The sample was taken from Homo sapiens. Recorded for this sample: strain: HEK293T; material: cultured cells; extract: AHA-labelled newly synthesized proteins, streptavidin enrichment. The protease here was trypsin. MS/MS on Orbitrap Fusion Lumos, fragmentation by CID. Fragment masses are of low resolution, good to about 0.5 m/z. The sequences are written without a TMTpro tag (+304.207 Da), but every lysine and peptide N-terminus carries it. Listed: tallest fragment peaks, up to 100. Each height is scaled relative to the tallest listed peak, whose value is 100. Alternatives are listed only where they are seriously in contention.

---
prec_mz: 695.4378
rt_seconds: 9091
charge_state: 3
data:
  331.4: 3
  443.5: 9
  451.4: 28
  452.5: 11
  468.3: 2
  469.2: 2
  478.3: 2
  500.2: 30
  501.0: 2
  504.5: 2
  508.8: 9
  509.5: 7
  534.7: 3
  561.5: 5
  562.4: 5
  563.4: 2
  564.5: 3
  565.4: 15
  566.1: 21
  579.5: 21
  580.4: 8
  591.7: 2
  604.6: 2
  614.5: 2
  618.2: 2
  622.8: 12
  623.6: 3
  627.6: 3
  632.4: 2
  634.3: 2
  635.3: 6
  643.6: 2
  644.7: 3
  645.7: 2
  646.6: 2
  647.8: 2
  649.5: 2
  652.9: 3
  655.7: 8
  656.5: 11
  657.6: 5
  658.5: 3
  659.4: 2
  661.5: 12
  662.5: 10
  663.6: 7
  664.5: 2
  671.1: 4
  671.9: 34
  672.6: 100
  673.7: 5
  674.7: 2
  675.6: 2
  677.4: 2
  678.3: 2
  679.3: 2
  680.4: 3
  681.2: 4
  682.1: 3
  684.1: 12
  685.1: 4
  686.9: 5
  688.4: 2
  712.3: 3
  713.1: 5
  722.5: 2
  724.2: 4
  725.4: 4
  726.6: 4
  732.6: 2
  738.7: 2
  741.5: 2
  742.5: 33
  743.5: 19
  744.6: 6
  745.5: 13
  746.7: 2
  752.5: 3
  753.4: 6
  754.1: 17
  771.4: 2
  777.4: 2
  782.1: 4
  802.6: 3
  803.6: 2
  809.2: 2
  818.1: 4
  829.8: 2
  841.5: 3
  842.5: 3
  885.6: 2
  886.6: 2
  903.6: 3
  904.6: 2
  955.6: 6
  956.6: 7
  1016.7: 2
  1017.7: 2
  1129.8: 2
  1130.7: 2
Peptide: ALSLLTLLNVYQK
Posterior probability: 0.99
Modifications: only the fixed ones
Monoisotopic mass: 2083.2902 Da
Mass error: +0.7 ppm
Share of listed intensity explained: 37%
Bond coverage: 8 of 12
Taxon: Homo sapiens
Observed mass: 2083.292 Da
Fragment assignments: 451.4 (y1 +K); 579.5 (y2 +Q); 742.5 (y3 +Y); 841.5 (y4 +V); 955.6 (y5 +N); 802.6 (b5); 903.6 (b6 +T); 508.8 (b7++ +L); 1129.8 (b8 +L); 565.4 (b8++); 622.8 (b9++ +N); 671.9 (b10++ +V); 443.5 (b6-H2O++); 500.2 (b7-H2O++); 661.5 (a4); 580.4 (y2 isotope); 743.5 (y3 isotope); 904.6 (b6 isotope)